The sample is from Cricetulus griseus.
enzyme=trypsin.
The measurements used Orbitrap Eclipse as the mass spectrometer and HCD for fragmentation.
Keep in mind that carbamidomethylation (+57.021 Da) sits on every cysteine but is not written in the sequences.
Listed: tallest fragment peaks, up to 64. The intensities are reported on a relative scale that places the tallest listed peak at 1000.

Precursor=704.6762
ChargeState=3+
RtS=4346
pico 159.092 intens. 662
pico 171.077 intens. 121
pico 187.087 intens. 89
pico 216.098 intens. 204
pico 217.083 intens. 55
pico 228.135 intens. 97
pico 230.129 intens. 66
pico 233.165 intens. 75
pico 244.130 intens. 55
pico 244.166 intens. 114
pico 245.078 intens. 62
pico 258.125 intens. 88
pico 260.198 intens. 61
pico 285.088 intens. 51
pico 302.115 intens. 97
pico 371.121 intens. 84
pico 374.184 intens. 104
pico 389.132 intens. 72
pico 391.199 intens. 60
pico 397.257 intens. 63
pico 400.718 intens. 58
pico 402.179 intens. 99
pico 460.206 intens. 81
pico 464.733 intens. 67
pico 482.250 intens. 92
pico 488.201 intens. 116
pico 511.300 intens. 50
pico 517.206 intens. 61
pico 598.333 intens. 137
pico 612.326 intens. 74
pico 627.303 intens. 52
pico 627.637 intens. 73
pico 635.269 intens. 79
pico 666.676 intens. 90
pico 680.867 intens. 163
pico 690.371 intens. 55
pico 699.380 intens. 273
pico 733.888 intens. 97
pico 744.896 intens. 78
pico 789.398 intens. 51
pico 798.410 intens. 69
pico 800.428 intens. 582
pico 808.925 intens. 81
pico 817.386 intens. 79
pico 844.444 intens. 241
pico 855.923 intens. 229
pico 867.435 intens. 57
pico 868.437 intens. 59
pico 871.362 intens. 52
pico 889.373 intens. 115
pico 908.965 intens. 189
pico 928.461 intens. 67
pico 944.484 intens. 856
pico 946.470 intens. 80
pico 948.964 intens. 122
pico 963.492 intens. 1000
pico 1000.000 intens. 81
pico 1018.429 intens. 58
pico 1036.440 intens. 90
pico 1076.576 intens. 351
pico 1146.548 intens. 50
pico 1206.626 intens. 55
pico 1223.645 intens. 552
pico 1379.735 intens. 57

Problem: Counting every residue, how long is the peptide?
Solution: It has 19 residues.

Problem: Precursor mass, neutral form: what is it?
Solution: Evaluating 3 × (m/z − 1.00728) gives 2111.007 Da.

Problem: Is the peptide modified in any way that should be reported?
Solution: No, none to report.

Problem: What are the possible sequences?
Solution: SGAWDESGVFIYTTSNHIK (99%)

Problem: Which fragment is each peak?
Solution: 159.092 = imm. W, 216.098 = b3, 217.083 = internal-ES, 230.129 = internal-AW-CO, 244.130 = internal-SGV, 245.078 = internal-DE, 258.125 = internal-AW, 260.198 = y2, 302.115 = internal-WD, 374.184 = a4, 389.132 = internal-DESG, 391.199 = internal-SGVF, 397.257 = y3, 400.718 = y7++, 402.179 = b4, 482.250 = y8++, 511.300 = y4, 517.206 = b5, 598.333 = y5, 612.326 = y10++, 690.371 = y12++, 699.380 = y6, 733.888 = y13++, 789.398 = y14-H2O++, 798.410 = y14++, 800.428 = y7, 855.923 = y15++, 871.362 = b9-H2O, 889.373 = b9, 946.470 = y8-NH3, 948.964 = y16++, 963.492 = y8, 1018.429 = b10-H2O, 1036.440 = b10, 1076.576 = y9, 1206.626 = y10-NH3, 1223.645 = y10, 1379.735 = y12

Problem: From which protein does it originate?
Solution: Coatomer subunit alpha (Copa, G3H7Y0), residues 532 to 550.

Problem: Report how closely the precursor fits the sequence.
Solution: The m/z should be 704.6726 in theory, so the error is +5.1 ppm.

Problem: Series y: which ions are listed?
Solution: y2, y3, y4, y5, y6, y7, y8, y9, y10, y12, y13, y14, y15 and y16.

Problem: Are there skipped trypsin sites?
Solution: It has none.